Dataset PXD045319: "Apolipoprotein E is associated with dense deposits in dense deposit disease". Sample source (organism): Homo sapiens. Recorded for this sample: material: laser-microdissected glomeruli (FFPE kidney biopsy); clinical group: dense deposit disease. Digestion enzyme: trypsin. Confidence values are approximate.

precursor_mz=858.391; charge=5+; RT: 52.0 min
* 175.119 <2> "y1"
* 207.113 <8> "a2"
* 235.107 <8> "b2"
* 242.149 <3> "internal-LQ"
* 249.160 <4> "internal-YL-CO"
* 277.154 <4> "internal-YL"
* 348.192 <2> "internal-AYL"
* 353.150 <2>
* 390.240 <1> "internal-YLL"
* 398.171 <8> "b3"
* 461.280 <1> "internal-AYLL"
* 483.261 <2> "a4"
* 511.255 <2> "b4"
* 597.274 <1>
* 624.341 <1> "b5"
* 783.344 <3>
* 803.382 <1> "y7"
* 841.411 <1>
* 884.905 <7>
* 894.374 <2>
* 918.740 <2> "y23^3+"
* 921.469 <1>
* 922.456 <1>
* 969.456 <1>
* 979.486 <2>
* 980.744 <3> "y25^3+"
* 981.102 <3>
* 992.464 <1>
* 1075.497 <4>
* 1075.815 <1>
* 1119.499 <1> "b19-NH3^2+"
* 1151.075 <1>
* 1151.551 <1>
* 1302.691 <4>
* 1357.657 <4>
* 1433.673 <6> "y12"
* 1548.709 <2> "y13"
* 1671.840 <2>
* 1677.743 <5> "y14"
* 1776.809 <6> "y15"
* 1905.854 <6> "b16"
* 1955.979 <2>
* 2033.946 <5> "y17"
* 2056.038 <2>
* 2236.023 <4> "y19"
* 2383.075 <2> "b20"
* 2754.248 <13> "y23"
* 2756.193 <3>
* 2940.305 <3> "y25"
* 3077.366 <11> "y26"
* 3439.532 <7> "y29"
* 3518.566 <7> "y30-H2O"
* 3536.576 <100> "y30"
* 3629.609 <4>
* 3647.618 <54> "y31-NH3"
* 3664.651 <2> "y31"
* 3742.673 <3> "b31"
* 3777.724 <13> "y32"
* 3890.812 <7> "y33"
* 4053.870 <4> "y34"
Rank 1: YAYLLQPSQFHGEPC(cam)NFSDKEVEDC(cam)VTNRPC(cam)GSQVR, probability 99%
Modifications: carbamidomethylation on C15, carbamidomethylation on C25 and carbamidomethylation on C31 | Formula: C183H275N53O61S3 | Backbone bonds with an ion: 20 of 35 | Order taken from the database: Y1-A2, S8-F10, G12-E13, P14-N16, S18-D19, C25-R29, P30-C31, G32-V35